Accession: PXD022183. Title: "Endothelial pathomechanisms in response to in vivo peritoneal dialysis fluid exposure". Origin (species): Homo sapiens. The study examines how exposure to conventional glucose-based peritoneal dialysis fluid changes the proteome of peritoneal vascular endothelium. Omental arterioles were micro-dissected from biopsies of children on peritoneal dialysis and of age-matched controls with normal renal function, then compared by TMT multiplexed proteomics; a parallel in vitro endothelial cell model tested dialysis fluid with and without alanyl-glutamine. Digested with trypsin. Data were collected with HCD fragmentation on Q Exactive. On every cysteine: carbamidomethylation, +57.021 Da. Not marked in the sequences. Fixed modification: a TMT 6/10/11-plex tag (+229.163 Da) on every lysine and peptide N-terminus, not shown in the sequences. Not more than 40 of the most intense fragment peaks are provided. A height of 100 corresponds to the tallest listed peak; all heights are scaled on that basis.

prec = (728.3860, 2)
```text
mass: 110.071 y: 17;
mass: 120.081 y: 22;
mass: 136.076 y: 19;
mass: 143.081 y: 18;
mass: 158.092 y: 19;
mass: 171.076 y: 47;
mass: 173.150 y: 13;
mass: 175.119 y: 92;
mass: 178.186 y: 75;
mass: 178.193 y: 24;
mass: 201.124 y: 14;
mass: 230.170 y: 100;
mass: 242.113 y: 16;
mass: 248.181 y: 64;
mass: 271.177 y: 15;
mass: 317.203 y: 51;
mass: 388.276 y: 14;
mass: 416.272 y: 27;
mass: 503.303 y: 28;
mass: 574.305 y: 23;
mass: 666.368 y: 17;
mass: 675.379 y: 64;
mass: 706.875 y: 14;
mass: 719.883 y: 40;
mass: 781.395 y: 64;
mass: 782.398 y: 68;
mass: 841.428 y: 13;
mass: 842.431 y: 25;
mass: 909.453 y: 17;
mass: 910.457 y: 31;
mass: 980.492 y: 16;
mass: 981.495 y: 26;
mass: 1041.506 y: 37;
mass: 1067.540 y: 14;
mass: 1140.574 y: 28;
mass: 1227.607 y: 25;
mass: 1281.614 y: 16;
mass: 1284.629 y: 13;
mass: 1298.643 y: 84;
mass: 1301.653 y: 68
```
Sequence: SVSYDQATSLR, 99%
Modified residues: only the fixed ones
Monoisotopic mass: 1454.7568 Da
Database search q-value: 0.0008
Species: Homo sapiens
What each peak is: y1 175.119, y6 675.379, b1 317.203, b2 416.272, b3 503.303, b4 666.368, b5 781.395, b6 909.453, b7 980.492, y1-NH3 158.092, y2-NH3 271.177, a2 388.276, Y immonium 136.076, whole tag 230.170